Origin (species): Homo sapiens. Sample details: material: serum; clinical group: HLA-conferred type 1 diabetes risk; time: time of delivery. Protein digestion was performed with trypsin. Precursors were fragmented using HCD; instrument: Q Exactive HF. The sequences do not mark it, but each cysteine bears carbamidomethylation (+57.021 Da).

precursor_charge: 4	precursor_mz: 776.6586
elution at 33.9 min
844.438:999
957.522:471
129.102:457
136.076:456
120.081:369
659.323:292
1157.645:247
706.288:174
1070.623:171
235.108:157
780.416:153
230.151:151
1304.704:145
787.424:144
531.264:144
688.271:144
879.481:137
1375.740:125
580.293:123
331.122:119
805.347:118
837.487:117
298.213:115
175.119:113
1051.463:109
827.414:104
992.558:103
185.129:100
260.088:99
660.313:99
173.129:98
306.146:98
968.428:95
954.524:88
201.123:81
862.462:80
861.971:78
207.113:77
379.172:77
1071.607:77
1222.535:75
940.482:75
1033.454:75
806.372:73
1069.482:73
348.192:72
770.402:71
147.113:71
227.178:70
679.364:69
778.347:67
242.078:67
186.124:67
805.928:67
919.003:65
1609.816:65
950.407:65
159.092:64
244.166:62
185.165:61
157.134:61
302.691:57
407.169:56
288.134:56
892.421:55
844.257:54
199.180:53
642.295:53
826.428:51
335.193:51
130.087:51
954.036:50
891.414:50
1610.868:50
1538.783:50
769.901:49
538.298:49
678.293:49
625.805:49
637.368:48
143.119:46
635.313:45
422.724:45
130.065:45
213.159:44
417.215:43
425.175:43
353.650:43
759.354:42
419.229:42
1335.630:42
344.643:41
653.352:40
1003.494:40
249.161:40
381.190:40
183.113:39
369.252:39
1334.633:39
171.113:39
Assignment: EGTHGSHVYTKALLAYAFSLLGKQNQNR - 99%
Theoretical neutral mass: 3102.5999 Da
Backbone bonds with an ion: 20 of 27
Source protein: Pregnancy zone protein (PZP, P20742)
Protein positions: 1143-1170
Taxon: Homo sapiens
Neutral mass: 3102.605 Da
Residues the ladder does not order: E1-H4, G5-H7, A12-L13, Q26-N27
Marked peaks:
  844.438 y7
  957.522 y8
  136.076 imm. Y
  120.081 imm. F
  659.323 y5
  1157.645 y10
  706.288 b7
  1070.623 y9
  235.108 internal-AY
  230.151 internal-TK
  1304.704 y11
  787.424 y6
  531.264 y4
  688.271 b7-18
  1375.740 y12
  805.347 b8
  298.213 internal-ALL
  175.119 y1
  1051.463 b10-18
  827.414 y7-17
  185.129 internal-AL
  173.129 internal-SL-28
  306.146 internal-AYA
  968.428 b9
  201.123 internal-SL
  861.971 y15^2+
  207.113 internal-AY-28
  940.482 y8-17
  1069.482 b10
  348.192 internal-LAY
  770.402 y6-17
  227.178 internal-LL
  679.364 y12-18^2+
  186.124 internal-GK
  1609.816 y14
  950.407 b9-18
  157.134 internal-AL-28
  407.169 b4-18
  199.180 internal-LL-28
  642.295 y5-17
  954.036 y17^2+
  1538.783 y13
  769.901 y13^2+
  678.293 a7
  625.805 b12-18^2+
  143.119 internal-LG-28
  422.724 y7^2+
  417.215 y3
  425.175 b4
  353.650 b7^2+
  419.229 internal-LAYA
  344.643 b7-18^2+
  381.190 internal-GSHV
  183.113 internal-SL-18
  369.252 internal-ALLA
  171.113 internal-LG